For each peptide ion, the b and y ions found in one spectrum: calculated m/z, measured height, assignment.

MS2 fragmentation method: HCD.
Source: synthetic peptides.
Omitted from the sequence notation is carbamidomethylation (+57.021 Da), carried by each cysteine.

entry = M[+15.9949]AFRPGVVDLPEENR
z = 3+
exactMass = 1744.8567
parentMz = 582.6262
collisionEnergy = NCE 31
m/z,Intensity,Ion
175.119,3.00,y1
219.080,5.00,b2
289.162,9.00,y2
322.654,48.00,y5^2
338.665,3.00,b6^2
366.148,2.00,b3
379.196,3.00,y6^2
388.200,10.00,b7^2
418.204,9.00,y3
437.734,3.00,b8^2
495.247,17.00,b9^2
522.249,5.00,b4
547.247,14.00,y4
644.300,100.00,y5
676.324,5.00,b6
690.865,2.00,y12^2
757.384,12.00,y6
764.399,11.00,y13^2
775.392,16.00,b7
799.918,6.00,y14^2
872.411,16.00,y7
874.460,3.00,b8
971.479,3.00,y8
989.487,30.00,b9
1102.571,4.00,b10

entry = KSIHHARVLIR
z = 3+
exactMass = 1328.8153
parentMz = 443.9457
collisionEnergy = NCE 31
m/z,Intensity,Ion
175.119,7.00,y1
216.134,1.00,b2
364.250,3.00,y6^2
432.780,14.00,y7^2
500.355,1.00,y4
501.309,27.00,y8^2
557.851,25.00,y9^2
601.367,100.00,y10^2

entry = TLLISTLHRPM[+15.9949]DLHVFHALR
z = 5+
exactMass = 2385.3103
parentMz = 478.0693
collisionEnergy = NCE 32
m/z,Intensity,Ion
175.119,20.00,y1
215.139,42.99,b2
248.653,13.00,y4^2
288.203,4.00,y2
322.187,11.00,y5^2
328.223,5.00,b3
359.240,18.99,y3
371.722,8.00,y6^2
440.251,26.00,y7^2
496.299,35.01,y4
496.793,48.00,y8^2
503.270,4.00,y12^3
548.956,18.99,y13^3
586.651,15.00,y14^3
620.333,27.00,y15^3
643.367,91.99,y5
649.344,100.00,y16^3
676.351,6.00,y11^2
687.039,18.99,y17^3
742.436,48.00,y6
754.419,7.00,b13^2
822.931,14.00,y13^2
879.495,18.01,y7
929.997,3.00,y15^2
973.513,5.00,y16^2
992.579,1.00,y8

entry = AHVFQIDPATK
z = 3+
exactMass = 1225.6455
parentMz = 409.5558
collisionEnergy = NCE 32
m/z,Intensity,Ion
147.113,12.00,y1
208.629,22.00,y4^2
209.103,64.99,b2
248.160,41.99,y2
266.142,1.00,y5^2
292.153,3.00,b5^2
308.172,83.01,b3
319.198,22.00,y3
416.250,100.00,y4
455.240,29.00,b4
531.277,14.00,y5
583.299,34.01,b5
644.361,6.00,y6
696.383,2.00,b6

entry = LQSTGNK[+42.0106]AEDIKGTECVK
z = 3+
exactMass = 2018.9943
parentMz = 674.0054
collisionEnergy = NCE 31
m/z,Intensity,Ion
147.113,6.00,y1
242.150,30.00,b2
246.181,4.00,y2
329.182,3.00,b3
406.212,5.00,y3
411.213,2.00,y7^2
467.755,6.00,y8^2
525.268,1.00,y9^2
589.790,2.00,y10^2
601.294,2.00,b6
625.308,7.00,y11^2
636.302,4.00,y5
693.324,20.00,y6
710.361,12.00,y12^2
767.383,7.00,y13^2
795.893,29.00,y14^2
821.419,13.00,y7
846.417,18.99,y15^2
889.933,100.00,y16^2
934.503,8.00,y8
953.962,3.00,y17^2
1049.530,7.00,y9
1178.572,10.00,y10
1249.609,12.00,y11

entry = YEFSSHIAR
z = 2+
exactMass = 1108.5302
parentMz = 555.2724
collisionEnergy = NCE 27
m/z,Intensity,Ion
175.119,7.00,y1
246.156,12.00,y2
248.653,1.00,y4^2
292.169,4.00,y5^2
293.113,91.02,b2
335.685,6.00,y6^2
359.240,9.00,y3
409.219,93.02,y7^2
440.182,9.00,b3
473.741,26.00,y8^2
496.299,16.00,y4
527.214,2.00,b4
583.331,24.00,y5
670.363,50.98,y6
751.305,4.00,b6
817.432,100.00,y7
864.389,3.00,b7
935.426,2.00,b8
946.474,14.00,y8

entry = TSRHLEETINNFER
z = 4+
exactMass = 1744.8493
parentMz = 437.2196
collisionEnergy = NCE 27
m/z,Intensity,Ion
175.119,17.00,y1
226.119,6.00,y3^2
283.140,1.00,y4^2
298.169,2.00,b5^2
304.162,37.99,y2
318.826,4.00,b8^3
345.188,2.00,b3
362.690,14.00,b6^2
427.212,41.99,b7^2
447.227,1.00,y7^2
451.230,27.00,y3
477.736,100.00,b8^2
482.247,6.00,b4
534.278,8.00,b9^2
565.273,21.00,y4
591.299,18.01,b10^2
595.331,8.00,b5
648.321,7.00,b11^2
679.316,11.00,y5
724.374,5.00,b6
853.416,8.00,b7
954.464,8.00,b8
1067.548,1.00,b9

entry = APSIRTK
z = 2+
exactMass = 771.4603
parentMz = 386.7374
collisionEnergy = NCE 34
m/z,Intensity,Ion
147.113,8.00,y1
169.097,6.00,b2
248.160,2.00,y2
256.129,1.00,b3
302.692,1.00,y5^2
351.219,49.00,y6^2
404.262,5.00,y3
517.346,16.00,y4
604.378,100.00,y5
701.430,18.99,y6

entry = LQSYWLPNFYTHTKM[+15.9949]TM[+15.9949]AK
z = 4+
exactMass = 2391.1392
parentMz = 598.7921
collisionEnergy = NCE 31
m/z,Intensity,Ion
147.113,14.00,y1
218.150,5.00,y2
242.150,20.00,b2
329.182,6.00,b3
365.185,3.00,y3
415.199,3.00,y10^3
466.233,3.00,y4
490.239,4.00,y8^2
492.245,7.00,b4
534.587,60.01,y13^3
540.762,6.00,y9^2
572.281,3.00,y14^3
678.325,24.00,b5
695.828,25.00,y11^2
741.363,7.00,y6
752.850,32.01,y12^2
760.359,15.00,y18^3
791.409,11.00,b6
801.376,100.00,y13^2
842.411,10.00,y7
857.918,6.00,y14^2
950.958,3.00,y15^2
979.470,5.00,y8
1080.518,5.00,y9

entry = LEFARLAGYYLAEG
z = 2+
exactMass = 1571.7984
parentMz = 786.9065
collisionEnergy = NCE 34
m/z,Intensity,Ion
205.082,20.00,y2
243.134,25.27,b2
276.119,23.16,y3
389.203,3.16,y4
390.202,4.21,b3
429.745,2.11,b8^2
461.239,2.11,b4
511.277,10.53,b9^2
552.266,2.11,y5
592.809,5.26,b10^2
617.341,16.85,b5
730.425,6.32,b6
801.462,17.90,b7
858.483,23.16,b8
1021.547,91.60,b9
1112.573,2.11,y10
1183.611,4.21,y11
1184.610,100.00,b10
1297.694,22.11,b11
1330.679,5.26,y12
1368.731,13.68,b12

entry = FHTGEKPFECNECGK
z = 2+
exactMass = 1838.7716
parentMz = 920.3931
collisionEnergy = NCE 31
m/z,Intensity,Ion
204.134,7.00,y2
285.135,100.00,b2
364.165,28.00,y3
386.182,21.00,b3
572.246,9.00,b5
607.250,5.00,y5
700.341,25.00,b6
767.281,18.99,y6
778.329,29.00,y13^2
846.859,21.00,y14^2
847.340,6.00,b14^2
896.324,10.00,y7
1140.445,75.98,y9
1268.540,10.00,y10
1555.652,16.00,y13

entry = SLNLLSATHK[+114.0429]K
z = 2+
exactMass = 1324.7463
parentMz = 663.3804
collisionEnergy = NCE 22
m/z,Intensity,Ion
147.113,7.00,y1
201.123,11.00,b2
315.166,40.99,b3
389.251,15.00,y2
428.250,46.00,b4
449.759,2.00,y7^2
506.301,6.00,y8^2
526.310,13.00,y3
541.334,22.00,b5
563.322,68.02,y9^2
590.328,3.00,b10^2
619.864,5.00,y10^2
627.357,21.00,y4
628.366,8.00,b6
698.394,24.00,y5
699.404,6.00,b7
785.426,100.00,y6
800.451,3.00,b8
898.510,64.01,y7
937.510,8.00,b9
1011.595,16.00,y8
1125.637,13.00,y9
1179.648,10.00,b10

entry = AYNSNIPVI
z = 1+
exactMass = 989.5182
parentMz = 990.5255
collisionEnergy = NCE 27
m/z,Intensity,Ion
328.223,37.01,y3
349.151,6.00,b3
436.183,7.00,b4
550.226,33.01,b5
663.310,100.00,b6
859.431,6.00,b8